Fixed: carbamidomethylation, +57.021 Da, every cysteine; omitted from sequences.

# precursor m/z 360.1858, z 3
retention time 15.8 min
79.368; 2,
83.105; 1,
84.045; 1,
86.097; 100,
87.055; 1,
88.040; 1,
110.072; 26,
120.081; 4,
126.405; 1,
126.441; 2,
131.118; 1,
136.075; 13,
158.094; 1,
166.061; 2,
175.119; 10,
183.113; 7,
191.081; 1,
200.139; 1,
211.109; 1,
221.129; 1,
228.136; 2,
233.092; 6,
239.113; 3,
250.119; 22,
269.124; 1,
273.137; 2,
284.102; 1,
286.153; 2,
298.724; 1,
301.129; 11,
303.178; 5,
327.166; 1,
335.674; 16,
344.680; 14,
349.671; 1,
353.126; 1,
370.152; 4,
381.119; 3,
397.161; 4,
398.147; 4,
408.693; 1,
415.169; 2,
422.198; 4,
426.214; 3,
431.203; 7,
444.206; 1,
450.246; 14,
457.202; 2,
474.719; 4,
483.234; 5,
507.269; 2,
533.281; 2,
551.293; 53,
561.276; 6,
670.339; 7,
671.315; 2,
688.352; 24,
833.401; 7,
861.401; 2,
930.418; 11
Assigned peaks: y1 = 175.119, y2 = 303.178, y3 = 450.246, y4 = 551.293, y5 = 688.352, y5++ = 344.680, y6++ = 426.214, y7++ = 483.234, b2 = 228.136, y1-NH3 = 158.094, y2-NH3 = 286.153, y4-H2O = 533.281, y5-H2O = 670.339, y5-H2O++ = 335.674, y6-H2O = 833.401, y7-NH3++ = 474.719, b2-NH3 = 211.109, b7-NH3++ = 444.206, a2 = 200.139, HT internal = 239.113, YH-CO internal = 273.137, YH internal = 301.129, imm Q-NH3 = 84.045, imm L/I = 86.097, imm N = 87.055, imm H = 110.072, imm F = 120.081, imm Y = 136.075
Peptide: LNYHTFQR
Confidence: 99%
Mods: none
Error: -0.0 ppm
Share of listed intensity explained: 76%
Cleavages seen: 7 of 7
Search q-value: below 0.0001
Protein match: Glutaminase GtaA (SMACR_06286, A0A8S8ZZ04)
Position in protein: 182-189
Observed mass: 1077.536 Da
Residues whose order the peaks leave open: none

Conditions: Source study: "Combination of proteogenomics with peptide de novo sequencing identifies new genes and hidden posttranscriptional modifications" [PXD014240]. Organism(s): Sordaria macrospora. Protein cleavage by trypsin.